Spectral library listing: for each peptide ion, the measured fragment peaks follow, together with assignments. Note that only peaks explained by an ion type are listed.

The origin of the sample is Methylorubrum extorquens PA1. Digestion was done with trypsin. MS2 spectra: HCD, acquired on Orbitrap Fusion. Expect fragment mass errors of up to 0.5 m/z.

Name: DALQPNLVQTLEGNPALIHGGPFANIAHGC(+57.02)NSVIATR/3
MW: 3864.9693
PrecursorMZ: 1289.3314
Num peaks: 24
159.06 5 a2
187.12 19 b2
272.14 7 a3
300.07 23 b3
347.31 4 y3
428.12 3 b4
834.43 3 b8-NH3
851.60 4 b8
962.48 3 b9-NH3
977.63 6 y9
989.98 13 y19²⁺
1046.89 10 y20²⁺
1114.66 9 y10 or y32³⁺
1147.38 100 y33³⁺
1185.52 10 y11
1187.49 32 y23²⁺
1244.20 8 y24²⁺
1272.95 17 y25²⁺
1280.69 3 y12-H2O
1337.14 7 y26²⁺
1393.97 11 y27²⁺
1444.53 13 y28²⁺
1558.20 13 y30²⁺
1720.32 14 y33²⁺
P(correct): 99%